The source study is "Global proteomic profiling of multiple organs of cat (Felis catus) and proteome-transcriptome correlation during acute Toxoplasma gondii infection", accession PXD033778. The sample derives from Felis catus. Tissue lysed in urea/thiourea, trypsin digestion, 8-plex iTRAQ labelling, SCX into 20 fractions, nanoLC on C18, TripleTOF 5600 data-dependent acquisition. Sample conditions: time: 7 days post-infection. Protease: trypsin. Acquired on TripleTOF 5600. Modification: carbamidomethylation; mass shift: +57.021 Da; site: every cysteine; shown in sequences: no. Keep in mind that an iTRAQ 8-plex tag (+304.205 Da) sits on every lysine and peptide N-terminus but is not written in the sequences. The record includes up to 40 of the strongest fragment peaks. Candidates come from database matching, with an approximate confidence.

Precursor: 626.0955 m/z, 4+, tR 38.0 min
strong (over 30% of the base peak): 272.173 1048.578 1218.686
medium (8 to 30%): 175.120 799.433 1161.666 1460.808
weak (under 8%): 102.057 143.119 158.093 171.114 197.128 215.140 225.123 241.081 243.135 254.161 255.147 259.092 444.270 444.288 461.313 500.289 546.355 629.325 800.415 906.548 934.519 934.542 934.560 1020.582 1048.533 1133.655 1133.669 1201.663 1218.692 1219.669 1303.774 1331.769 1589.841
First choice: RPFTQNLGLEELGIELDPR
Estimated probability: 99%
Mods: only the fixed ones
Elemental formula: C104[13C]7H181N30[15N]O34
Precursor error: -2.5 ppm
Explained intensity: 82%
Bond coverage: 13 of 18
Protein's organism: Felis catus
Order taken from the database: P2-Q5, G13-I14, L16-D17
Ions assigned: 143.12 (int. LG-CO), 158.09 (y1-NH3+), 171.11 (int. LG), 175.12 (y1+), 215.14 (int. LE-CO), 225.12 (int. LE-H2O), 241.08 (int. EE-H2O), 243.14 (int. LE), 254.16 (y2-H2O+), 255.15 (y2-NH3+), 259.09 (int. EE), 272.17 (y2+), 461.31 (b1+), 500.29 (y4+), 629.33 (y5+), 799.43 (y7+), 906.55 (a5+), 934.54 (b5+), 1020.58 (a6+), 1048.58 (b6+), 1133.67 (a7+), 1161.67 (b7+), 1201.66 (b8-NH3+), 1218.69 (b8+), 1303.77 (a9+), 1331.77 (b9+), 1460.81 (b10+), 1589.84 (b11+)